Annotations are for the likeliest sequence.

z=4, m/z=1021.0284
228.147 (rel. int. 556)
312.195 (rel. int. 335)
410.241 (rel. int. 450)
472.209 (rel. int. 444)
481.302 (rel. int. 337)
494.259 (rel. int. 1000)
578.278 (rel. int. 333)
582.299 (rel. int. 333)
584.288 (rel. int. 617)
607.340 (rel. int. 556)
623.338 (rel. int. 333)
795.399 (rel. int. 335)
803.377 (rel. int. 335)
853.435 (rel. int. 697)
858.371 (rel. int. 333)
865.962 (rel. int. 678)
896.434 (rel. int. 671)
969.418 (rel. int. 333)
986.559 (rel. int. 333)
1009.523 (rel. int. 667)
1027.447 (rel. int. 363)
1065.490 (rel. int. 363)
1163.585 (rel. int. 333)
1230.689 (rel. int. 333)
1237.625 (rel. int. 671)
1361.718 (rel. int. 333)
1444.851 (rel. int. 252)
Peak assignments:
- 410.24: b5-H2O
- 494.26: PGPLE internal
- 607.34: PGPLEL internal
- 623.34: y5
- 795.40: y7
- 853.44: b9
- 865.96: y16++
- 896.43: y8
- 1009.52: y9
- 1163.59: b12
- 1237.63: y11
- 1361.72: b14
ID: VAVSADPNVPNVVVTGLTLVC(+57.02)SSAPGPLELDLTGDLESFK
Certainty: toss-up, 60%
Lower-ranked matches: none in contention
Precursor neutral mass: 4080.084 Da

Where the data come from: The analysed material came from Homo sapiens. The protease here was trypsin. MS used: TripleTOF 5600.